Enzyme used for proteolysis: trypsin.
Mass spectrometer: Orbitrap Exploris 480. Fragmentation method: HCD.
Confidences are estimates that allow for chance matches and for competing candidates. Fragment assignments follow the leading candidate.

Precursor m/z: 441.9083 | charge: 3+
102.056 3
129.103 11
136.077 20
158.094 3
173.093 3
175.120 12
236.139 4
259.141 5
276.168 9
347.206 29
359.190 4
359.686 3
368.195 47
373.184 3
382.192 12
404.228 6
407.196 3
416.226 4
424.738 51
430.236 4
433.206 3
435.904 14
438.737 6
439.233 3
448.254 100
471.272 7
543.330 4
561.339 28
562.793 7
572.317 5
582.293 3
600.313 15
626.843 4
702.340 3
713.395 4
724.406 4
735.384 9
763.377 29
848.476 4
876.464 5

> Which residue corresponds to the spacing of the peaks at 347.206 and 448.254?
The peaks are 101.048 apart, matching threonine (T) with residue mass 101.048.

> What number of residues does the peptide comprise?
The peptide has 11 residues.

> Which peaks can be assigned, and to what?
y1 (175.120) | y2 (276.168) | y3 (347.206) | y4 (448.254) | y5 (561.339) | y6 (724.406) | y9++ (562.793) | y10++ (626.843) | b4 (471.272) | b4++ (236.139) | b5 (600.313) | b6 (763.377) | b6++ (382.192) | b7 (876.464) | b7++ (438.737) | y1-NH3 (158.094) | y2-NH3 (259.141) | y5-H2O (543.330) | b6-H2O++ (373.184) | a5 (572.317) | a6 (735.384) | parent-H2O+++ (435.904) | int TA (173.093) | imm E (102.056) | imm Y (136.077)

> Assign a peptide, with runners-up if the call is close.
#1 AKRDEYLTATR (high, 99%)

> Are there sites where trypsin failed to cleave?
Yes; the enzyme missed 2, after K2 and R3.

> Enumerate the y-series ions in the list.
y1, y2, y3, y4, y5, y6, y9 and y10.

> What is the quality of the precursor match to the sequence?
The calculated m/z is 441.9054, so the error is +6.6 ppm.

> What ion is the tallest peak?
Ion y4 is the peak at m/z 448.254: the last 4 residues (TATR), charge 1+.